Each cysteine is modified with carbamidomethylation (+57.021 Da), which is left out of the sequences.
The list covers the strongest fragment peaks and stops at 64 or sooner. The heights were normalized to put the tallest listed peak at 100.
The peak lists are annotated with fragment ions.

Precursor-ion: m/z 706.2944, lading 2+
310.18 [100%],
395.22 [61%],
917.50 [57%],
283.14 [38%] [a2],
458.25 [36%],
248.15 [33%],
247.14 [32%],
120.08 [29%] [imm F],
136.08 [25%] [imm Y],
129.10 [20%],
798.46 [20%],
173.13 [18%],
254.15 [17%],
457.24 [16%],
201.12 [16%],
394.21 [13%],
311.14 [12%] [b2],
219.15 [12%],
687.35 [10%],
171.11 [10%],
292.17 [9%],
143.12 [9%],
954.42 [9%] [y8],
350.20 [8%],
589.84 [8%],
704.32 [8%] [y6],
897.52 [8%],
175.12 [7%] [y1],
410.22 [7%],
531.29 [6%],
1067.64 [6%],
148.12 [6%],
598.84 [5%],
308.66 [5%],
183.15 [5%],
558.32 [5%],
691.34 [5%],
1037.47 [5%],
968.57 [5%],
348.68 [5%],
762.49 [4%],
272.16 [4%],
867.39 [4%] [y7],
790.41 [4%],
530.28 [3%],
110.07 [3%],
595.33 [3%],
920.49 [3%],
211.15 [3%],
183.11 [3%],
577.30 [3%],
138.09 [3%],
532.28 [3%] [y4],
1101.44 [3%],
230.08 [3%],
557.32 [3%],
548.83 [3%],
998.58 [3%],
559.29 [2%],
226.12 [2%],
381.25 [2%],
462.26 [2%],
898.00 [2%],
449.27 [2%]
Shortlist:
1) FYM[Oxidation]SYGDIEDR - near certain
Molecular formula: C62H86N14O22S | Theoretical neutral mass: 1410.5762 Da | Precursor mass error: -1.4 ppm | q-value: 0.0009 | From protein: Adapter protein MecA 1 (mecA, P37958) | Protein's organism: Bacillus subtilis | Residues the ladder does not order: F1-Y2, G6-D7, I8-D10

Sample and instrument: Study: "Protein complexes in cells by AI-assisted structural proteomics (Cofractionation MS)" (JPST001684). Taxonomy: Bacillus subtilis subsp. subtilis str. 168. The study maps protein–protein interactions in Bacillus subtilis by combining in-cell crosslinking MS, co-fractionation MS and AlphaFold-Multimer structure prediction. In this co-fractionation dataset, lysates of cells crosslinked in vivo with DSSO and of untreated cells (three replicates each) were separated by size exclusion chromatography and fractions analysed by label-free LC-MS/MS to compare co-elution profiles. Sample details: strain: 168. Protein cleavage by trypsin. What were the spectra measured on? Q Exactive.